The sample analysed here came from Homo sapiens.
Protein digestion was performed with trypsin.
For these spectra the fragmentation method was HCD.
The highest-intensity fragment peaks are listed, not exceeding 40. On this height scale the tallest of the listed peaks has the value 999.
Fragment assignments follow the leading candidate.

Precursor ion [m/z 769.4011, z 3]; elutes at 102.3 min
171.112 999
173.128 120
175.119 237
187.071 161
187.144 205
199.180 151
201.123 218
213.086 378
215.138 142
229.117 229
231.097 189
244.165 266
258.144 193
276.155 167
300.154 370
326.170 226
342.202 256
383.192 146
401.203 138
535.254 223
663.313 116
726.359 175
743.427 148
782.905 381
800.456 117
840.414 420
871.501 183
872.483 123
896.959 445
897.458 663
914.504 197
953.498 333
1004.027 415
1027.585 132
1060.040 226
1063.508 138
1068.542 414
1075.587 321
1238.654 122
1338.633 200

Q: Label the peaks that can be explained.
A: 276.16 = y2, 535.25 = y4, 663.31 = y5, 1338.63 = y10, 726.36 = y11^2+, 782.91 = y12^2+, 840.41 = y13^2+, 896.96 = y14^2+, 953.50 = y15^2+, 1004.03 = y16^2+, 1068.54 = y17^2+, 171.11 = b2, 300.15 = b3, 401.20 = b4, 258.14 = y2-H2O, 1060.04 = y17-NH3^2+, 383.19 = b4-H2O, 187.14 = int. TL-CO, 201.12 = int. VE-CO, 213.09 = int. ET-H2O, 215.14 = int. TL, 229.12 = int. VE, 231.10 = int. ET, 342.20 = int. LLD, 897.46 = y14^2+ M+1

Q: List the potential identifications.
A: AVETLLDLIMKRMEQC[Carbamidomethyl]VEK
ID confidence: 99%